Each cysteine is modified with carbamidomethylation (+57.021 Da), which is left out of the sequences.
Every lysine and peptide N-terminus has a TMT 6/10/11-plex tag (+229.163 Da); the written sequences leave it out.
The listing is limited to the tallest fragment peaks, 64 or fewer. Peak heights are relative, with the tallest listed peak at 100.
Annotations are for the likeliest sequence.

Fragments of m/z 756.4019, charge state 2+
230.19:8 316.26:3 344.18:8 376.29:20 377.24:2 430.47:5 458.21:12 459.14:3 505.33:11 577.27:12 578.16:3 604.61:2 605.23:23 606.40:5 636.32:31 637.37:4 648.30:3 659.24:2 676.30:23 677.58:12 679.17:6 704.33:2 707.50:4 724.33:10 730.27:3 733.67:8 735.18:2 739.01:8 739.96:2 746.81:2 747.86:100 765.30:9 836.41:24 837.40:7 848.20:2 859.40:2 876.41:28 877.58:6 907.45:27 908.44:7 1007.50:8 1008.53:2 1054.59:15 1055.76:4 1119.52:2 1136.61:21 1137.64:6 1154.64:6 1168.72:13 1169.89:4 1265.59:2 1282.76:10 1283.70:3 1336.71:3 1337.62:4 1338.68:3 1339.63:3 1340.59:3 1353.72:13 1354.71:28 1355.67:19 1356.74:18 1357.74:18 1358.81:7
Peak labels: 376.29 is y1 | 505.33 is y2 | 636.32 is y3 | 765.30 is y4 | 836.41 is y5 | 907.45 is y6 | 1054.59 is y7 | 1168.72 is y8 | 344.18 is b1 | 458.21 is b2 | 605.23 is b3 | 676.30 is b4 | 876.41 is b6 | 1007.50 is b7 | 1136.61 is b8 | 659.24 is b4-NH3 | 730.27 is b5-NH3 | 859.40 is b6-NH3 | 1119.52 is b8-NH3 | 316.26 is a1 | 577.27 is a3 | 648.30 is a4 | 747.86 is precursor-H2O^2+ | 377.24 is y1 isotope | 459.14 is b2 isotope | 606.40 is b3 isotope | 637.37 is y3 isotope | 837.40 is y5 isotope | 877.58 is b6 isotope | 908.44 is y6 isotope | 1008.53 is b7 isotope | 1055.76 is y7 isotope | 1137.64 is b8 isotope | 1169.89 is y8 isotope
Peptide call: NNFAAEMEK
ID confidence: very strong, 99%
Modified residues: only the fixed ones | Precursor mass error: +2.4 ppm | Share of listed intensity explained: 68% | Bonds covered: 8 of 8 | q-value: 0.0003 | Source protein: Serine/threonine-protein kinase TAO1 (TAOK1, Q7L7X3) | Measured neutral mass: 1510.789 Da

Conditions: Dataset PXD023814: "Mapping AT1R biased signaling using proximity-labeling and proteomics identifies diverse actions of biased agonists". Taxonomy: Homo sapiens. The study maps proteins near the angiotensin II type 1 receptor (AT1R) after stimulation with six ligands of different bias (full agonist, partial agonist, G protein-biased and beta-arrestin-biased agonists) at 90 s, 10 min and 60 min, using APEX peroxidase proximity labeling in receptor-overexpressing cells. Biotinylated proteins were enriched and quantified by multiplexed TMT proteomics, with four independent experiments per time point. Sample conditions: material: cells (streptavidin-enriched proximity-labeled proteins); genotype: doxycycline-inducible AT1R-APEX overexpression; extract: biotin-streptavidin enrichment; method: TMT multiplexed labeling, Orbitrap. Proteins were cut into peptides with trypsin. Tandem mass spectra were obtained by CID. Low-resolution MS/MS; allow 0.5 m/z on fragment masses.